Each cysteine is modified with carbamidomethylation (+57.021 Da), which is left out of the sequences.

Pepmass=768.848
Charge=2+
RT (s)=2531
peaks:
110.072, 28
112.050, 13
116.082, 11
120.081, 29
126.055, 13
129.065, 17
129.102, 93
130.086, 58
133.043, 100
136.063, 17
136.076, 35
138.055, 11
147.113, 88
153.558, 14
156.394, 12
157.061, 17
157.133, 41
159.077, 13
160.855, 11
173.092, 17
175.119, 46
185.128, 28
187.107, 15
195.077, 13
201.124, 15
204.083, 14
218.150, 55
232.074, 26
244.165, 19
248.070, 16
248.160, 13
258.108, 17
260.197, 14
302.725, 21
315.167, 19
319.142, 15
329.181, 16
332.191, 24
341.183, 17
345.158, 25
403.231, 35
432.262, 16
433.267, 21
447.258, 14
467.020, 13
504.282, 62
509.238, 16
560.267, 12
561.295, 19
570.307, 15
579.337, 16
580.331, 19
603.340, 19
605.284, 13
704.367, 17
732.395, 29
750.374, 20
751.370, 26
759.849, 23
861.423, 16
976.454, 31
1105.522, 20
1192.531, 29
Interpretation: IACSEDEEVTANAK
Probability correct: 0.99
Molecular formula: C61H101N17O27S | Protein match: Interferon-related developmental regulator N-terminal domain-containing protein (CELE_F58B3.6, Q20965) | Precursor neutral mass: 1535.681 Da
Assignments:
* 129.102 = y(1)-18
* 130.086 = y(1)-17
* 133.043 = C(cam) immonium
* 147.113 = y(1)
* 157.133 = a(2)
* 185.128 = b(2)
* 201.124 = y(2)-17
* 218.150 = y(2)
* 315.167 = y(3)-17
* 332.191 = y(3)
* 345.158 = b(3)
* 403.231 = y(4)
* 504.282 = y(5)
* 603.340 = y(6)
* 732.395 = y(7)
* 759.849 = precursor-18^2+
* 861.423 = y(8)
* 976.454 = y(9)
* 1105.522 = y(10)
* 1192.531 = y(11)

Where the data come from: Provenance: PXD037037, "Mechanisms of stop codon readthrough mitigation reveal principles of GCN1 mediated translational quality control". The study covers Caenorhabditis elegans and Homo sapiens. Proteolysis: trypsin. Mass spectrometer Q Exactive HF, fragmentation HCD.